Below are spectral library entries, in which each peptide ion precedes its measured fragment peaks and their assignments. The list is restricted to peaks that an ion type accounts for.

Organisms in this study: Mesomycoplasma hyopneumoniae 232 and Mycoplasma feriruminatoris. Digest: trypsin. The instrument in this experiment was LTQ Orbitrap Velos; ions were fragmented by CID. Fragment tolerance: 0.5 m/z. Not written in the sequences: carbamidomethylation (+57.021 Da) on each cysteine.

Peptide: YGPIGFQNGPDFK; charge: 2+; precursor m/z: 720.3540
294.1 <4> "y2"
318.1 <5> "b3"
403.2 <13> "a4 or y7^2"
431.2 <5> "b4"
460.3 <6> "a5"
505.3 <10> "y9^2"
506.2 <4> "y4"
562.3 <50> "y10^2"
563.3 <16> "y5"
564.4 <4> "y5 isotope"
601.5 <9> "y11-18^2"
607.3 <6> "a6"
610.4 <100> "y11^2"
617.4 <3> "b6-18"
635.3 <14> "b6"
636.3 <5> "b6 isotope"
639.0 <24> "y12^2"
677.3 <40> "y6"
678.3 <18> "y6 isotope"
745.4 <3> "b7-18"
746.4 <4> "b7-17"
763.4 <9> "b7"
764.4 <4> "b7 isotope"
787.3 <6> "y7-18"
788.3 <16> "y7-17"
789.4 <5> "y7-17 isotope"
805.4 <11> "y7"
806.4 <6> "y7 isotope"
860.4 <4> "b8-17"
917.4 <3> "b9-17"
935.5 <4> "y8-17"
952.5 <22> "y8"
953.5 <10> "y8 isotope"
1009.5 <53> "y9"
1010.5 <26> "y9 isotope"
1122.7 <4> "y10"
1146.6 <3> "b11"
1147.5 <3> "b11 isotope"
Estimated probability: 99%